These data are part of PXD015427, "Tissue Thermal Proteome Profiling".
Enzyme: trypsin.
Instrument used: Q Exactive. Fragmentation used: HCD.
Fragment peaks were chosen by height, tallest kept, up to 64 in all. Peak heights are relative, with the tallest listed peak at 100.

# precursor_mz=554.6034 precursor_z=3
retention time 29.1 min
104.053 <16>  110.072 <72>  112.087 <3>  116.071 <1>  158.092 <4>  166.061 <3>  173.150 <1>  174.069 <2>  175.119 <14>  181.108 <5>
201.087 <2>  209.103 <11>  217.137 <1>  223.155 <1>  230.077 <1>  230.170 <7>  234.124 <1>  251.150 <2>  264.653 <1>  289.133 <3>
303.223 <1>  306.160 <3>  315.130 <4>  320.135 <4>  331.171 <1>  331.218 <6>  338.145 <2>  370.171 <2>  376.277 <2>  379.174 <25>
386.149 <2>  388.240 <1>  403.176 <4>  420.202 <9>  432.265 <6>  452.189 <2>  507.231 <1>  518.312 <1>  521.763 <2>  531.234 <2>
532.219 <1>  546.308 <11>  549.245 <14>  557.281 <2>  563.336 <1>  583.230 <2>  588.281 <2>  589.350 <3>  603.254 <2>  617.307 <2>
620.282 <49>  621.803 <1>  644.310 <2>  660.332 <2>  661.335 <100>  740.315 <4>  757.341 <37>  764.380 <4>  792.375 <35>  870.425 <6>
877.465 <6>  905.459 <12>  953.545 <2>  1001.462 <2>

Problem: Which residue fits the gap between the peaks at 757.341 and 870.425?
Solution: The match is leucine or isoleucine (L/I): gap 113.084, residue mass 113.084.

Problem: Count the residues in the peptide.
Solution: Residues: 12.

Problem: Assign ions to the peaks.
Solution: 175.119 [y1], 306.160 [y2], 420.202 [y3], 549.245 [y4], 620.282 [y5], 757.341 [y6], 379.174 [y6++], 870.425 [y7], 1001.462 [y8], 331.218 [b1], 432.265 [b2], 546.308 [b3], 661.335 [b4], 792.375 [b5], 905.459 [b6], 521.763 [b7++], 557.281 [b8++], 621.803 [b9++], 158.092 [y1-NH3], 289.133 [y2-NH3], 403.176 [y3-NH3], 531.234 [y4-H2O], 532.219 [y4-NH3], 603.254 [y5-NH3], 740.315 [y6-NH3], 370.171 [y6-H2O++], 644.310 [b4-NH3], 303.223 [a1], 518.312 [a3], 764.380 [a5], 877.465 [a6], 181.108 [internal HA-CO], 201.087 [internal AE], 209.103 [internal HA], 223.155 [internal IH-CO], 230.077 [internal ND], 251.150 [internal IH], 315.130 [internal AEN], 320.135 [internal HAE-H2O], 338.145 [internal HAE], 452.189 [internal HAEN], 104.053 [Imm-M], 110.072 [Imm-H], 112.087 [Imm-R-NH3], 230.170 [intact tag]

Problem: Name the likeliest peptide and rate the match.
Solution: (+229.16)-TTNDMIHAENMR (prob. 0.99)

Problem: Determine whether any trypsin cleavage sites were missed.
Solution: None were missed.

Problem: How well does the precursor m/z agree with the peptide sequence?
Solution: Since the calculated m/z is 554.6027, the error works out to +1.2 ppm.